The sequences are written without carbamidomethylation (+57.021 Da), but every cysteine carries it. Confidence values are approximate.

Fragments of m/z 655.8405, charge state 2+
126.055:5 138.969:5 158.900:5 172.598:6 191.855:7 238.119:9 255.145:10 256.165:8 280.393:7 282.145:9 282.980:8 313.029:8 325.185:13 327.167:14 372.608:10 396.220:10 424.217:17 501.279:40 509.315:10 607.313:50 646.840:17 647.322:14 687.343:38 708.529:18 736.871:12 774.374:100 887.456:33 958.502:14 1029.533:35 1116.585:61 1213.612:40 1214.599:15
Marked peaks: 255.145 y2-NH3, 256.165 int. AAL, 282.145 b3, 327.167 int. PSAA, 424.217 b5, 501.279 y5, 607.313 y13++, 646.840 precursor-H2O++, 647.322 precursor-NH3++, 687.343 y7, 774.374 y8, 887.456 y9, 958.502 y10, 1029.533 y11, 1213.612 y13
Likeliest peptide: PPSAALSGEGATPR
Probability: 0.99
Chemical formula: C55H91N17O20; Matched intensity: 68%; Protein: Period circadian protein homolog 1 (PER1, O15534); Organism: Homo sapiens; Measured neutral mass: 1309.666 Da; Order taken from the database: P2-S3, G8-E9, G10-R14

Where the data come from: Species of origin: Homo sapiens. The fragments were produced by HCD.